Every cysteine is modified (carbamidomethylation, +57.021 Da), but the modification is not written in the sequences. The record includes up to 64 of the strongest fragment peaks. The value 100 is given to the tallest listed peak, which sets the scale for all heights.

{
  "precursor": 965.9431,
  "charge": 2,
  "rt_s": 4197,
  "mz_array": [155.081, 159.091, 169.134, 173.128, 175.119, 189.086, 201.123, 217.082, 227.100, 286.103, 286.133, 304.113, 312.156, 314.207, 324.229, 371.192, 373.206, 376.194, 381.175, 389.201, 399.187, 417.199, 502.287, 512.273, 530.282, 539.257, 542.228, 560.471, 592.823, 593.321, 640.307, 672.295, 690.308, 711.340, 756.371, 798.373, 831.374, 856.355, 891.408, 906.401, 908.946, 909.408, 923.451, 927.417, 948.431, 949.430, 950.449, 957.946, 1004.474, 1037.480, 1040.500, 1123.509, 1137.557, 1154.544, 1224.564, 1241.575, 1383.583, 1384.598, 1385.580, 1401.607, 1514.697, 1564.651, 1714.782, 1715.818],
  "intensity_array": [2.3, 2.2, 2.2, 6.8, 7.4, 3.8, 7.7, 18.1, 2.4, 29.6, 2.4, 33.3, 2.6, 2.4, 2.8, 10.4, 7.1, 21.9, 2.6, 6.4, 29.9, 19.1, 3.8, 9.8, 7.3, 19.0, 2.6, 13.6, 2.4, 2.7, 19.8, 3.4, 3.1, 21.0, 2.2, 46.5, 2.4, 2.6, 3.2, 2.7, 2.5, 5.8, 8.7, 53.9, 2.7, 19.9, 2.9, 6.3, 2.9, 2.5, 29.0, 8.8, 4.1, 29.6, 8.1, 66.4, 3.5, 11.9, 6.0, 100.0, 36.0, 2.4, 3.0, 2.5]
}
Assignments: 175.119 -> y1 +R | 376.194 -> y3 +SN | 539.257 -> y4 +Y | 640.307 -> y5 +T | 711.340 -> y6 +A | 798.373 -> y7 +S | 927.417 -> y8 +E | 1040.500 -> y9 +L | 1154.544 -> y10 +N | 1241.575 -> y11 +S | 1401.607 -> y12 +C | 1514.697 -> y13 +L | 217.082 -> b2 +SE | 304.113 -> b3 +S | 417.199 -> b4 +L | 530.282 -> b5 +L | 690.308 -> b6 +C | 1004.474 -> b9 +SNL | 909.408 -> y8-H2O | 1383.583 -> y12-H2O | 286.103 -> b3-H2O | 399.187 -> b4-H2O | 512.273 -> b5-H2O | 672.295 -> b6-H2O | 189.086 -> a2 | 389.201 -> a4 | 502.287 -> a5 | 173.128 -> int. SL-CO | 201.123 -> int. SL | 314.207 -> int. SLL
Assignment: SESLLCSNLESATYSNR
Match probability: 99%
Modified residues: only the fixed ones; Explained intensity: 80%; Bond coverage: 14 of 16; Protein's organism: Homo sapiens; Measured neutral mass: 1929.872 Da

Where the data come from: The sample under study is from Homo sapiens. Experimental condition: strain: NB4; material: cells; medium: RPMI-1640; method: label-free nanoLC-MS/MS, Q Exactive, Top10 HCD. The fragments were produced by HCD.